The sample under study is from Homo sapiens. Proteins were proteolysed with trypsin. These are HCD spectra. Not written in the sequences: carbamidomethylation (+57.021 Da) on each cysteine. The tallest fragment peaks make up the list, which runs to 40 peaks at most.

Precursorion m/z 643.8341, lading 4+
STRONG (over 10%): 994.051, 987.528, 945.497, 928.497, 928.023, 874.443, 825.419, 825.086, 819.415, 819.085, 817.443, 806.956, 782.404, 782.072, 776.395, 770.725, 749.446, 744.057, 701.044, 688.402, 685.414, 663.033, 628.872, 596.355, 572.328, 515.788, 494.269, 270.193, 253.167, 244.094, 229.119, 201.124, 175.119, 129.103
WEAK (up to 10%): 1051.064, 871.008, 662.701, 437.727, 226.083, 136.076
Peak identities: y(1) (175.12), a(2) (201.12), internal EN-H2O (226.08), b(2) (229.12), internal EN (244.09), internal LR (270.19), y(8)++ (515.79), y(9)++ (572.33), y(10)++ (628.87), y(16)+++ (662.70), y(16)+++ isotope (663.03), y(11)++ (685.41), y(17)+++ (701.04), y(18)+++ (744.06), y(12)++ (749.45), y(19)+++ (782.07), y(19)+++ isotope (782.40), y(13)++ (806.96), y(20)+++ (825.09), y(20)+++ isotope (825.42), y(14)++ (871.01), y(15)++ (928.02), y(17)++ (1051.06)
Match: VENEDMNKDQILLEKEAELRR (99%)
Formula: C107H182N32O39S
Mass error: +4.3 ppm
Backbone bonds with an ion: 14 of 20
Stretches of unproven order: E14-R20